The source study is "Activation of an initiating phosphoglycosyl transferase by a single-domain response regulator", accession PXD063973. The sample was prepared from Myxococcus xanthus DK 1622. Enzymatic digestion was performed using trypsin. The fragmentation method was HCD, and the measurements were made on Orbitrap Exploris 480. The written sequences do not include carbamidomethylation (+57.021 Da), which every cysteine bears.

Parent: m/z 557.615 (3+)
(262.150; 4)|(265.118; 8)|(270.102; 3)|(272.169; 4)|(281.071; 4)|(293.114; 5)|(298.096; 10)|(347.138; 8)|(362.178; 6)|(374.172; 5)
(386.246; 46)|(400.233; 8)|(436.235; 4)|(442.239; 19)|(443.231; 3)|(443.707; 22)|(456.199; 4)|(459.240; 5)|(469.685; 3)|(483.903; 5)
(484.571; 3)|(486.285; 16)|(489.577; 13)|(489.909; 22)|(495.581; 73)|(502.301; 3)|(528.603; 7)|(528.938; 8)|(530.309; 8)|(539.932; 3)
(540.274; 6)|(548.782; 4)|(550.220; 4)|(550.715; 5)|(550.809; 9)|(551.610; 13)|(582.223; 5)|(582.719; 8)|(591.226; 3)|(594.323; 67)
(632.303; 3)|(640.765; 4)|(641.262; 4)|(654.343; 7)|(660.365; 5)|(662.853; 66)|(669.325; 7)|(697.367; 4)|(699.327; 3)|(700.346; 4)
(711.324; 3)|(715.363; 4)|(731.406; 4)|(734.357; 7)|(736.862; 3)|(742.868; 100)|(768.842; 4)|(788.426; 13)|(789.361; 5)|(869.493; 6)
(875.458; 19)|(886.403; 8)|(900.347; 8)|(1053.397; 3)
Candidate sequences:
- SVCHSEAELREVVR 0.99
Modifications: only the fixed ones
Molecular formula: C68H115N23O24S
Theoretical neutral mass: 1669.8206 Da
Share of listed intensity explained: 63%
Protein: D-alanine-D-alanine ligase family protein (MXAN_4097, Q1D4Z8)
Position in protein: 508-521
Taxon: Myxococcus xanthus
Annotated peaks: 502.30 = y(4), 386.25 = y(6)^2 +LR, 486.29 = y(8)^2 +AE, 550.81 = y(9)^2 +E, 594.32 = y(10)^2 +S, 662.85 = y(11)^2 +H, 442.24 = y(11)^3, 742.87 = y(12)^2 +C, 495.58 = y(12)^3, 528.60 = y(13)^3 +V, 347.14 = b(3) +SVC, 900.35 = b(8), 699.33 = b(12)^2, 654.34 = y(11)-NH3^2, 734.36 = y(12)-NH3^2, 551.61 = p-H2O^3, 270.10 = CH-CO internal, 298.10 = CH internal, 528.94 = y(13)^3 13C